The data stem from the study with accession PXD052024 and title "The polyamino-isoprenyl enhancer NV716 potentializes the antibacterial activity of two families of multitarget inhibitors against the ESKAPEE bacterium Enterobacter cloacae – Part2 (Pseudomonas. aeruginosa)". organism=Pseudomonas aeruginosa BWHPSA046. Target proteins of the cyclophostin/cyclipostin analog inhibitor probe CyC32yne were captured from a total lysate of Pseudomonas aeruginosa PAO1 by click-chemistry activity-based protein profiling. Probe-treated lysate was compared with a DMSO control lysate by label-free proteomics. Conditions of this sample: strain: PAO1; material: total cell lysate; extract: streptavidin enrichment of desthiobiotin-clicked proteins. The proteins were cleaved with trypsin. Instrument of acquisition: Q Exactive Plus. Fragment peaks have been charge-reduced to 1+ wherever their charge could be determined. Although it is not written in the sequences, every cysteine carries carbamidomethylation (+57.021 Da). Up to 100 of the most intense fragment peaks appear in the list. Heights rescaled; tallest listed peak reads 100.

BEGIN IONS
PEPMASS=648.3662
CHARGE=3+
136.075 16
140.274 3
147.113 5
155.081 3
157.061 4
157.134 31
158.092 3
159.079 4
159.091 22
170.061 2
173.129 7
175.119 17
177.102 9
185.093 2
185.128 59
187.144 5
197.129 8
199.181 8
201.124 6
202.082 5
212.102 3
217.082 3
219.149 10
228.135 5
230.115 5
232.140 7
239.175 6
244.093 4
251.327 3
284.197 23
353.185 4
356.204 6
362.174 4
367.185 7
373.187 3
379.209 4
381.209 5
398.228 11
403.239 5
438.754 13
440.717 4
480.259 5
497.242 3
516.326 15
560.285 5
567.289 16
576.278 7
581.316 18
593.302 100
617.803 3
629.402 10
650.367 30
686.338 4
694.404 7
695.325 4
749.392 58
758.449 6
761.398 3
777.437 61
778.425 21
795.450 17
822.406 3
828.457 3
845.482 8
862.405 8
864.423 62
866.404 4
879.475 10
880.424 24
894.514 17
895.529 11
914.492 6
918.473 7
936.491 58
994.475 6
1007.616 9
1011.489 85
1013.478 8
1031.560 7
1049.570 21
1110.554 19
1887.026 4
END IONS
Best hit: RQAPQLTVLGTQGLTGFR
Confidence in the match: 0.99
Next best: none
Modifications: none
Elemental formula: C85H143N27O25
Share of listed intensity explained: 31%
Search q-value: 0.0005
Measured neutral mass: 1942.077 Da
Peak identities: 158.092 y1-NH3, 175.119 y1, 356.204 b3, 379.209 y3, 398.228 b7++, 438.754 b8-H2O++, 480.259 y4, 581.316 b5, 650.367 y6, 694.404 b6, 761.398 y7-NH3, 777.437 b7-H2O, 778.425 y7, 795.450 b7, 879.475 y8, 894.514 b8, 918.473 y9-H2O, 936.491 y9, 1007.616 b9, 1031.560 y10-H2O, 1049.570 y10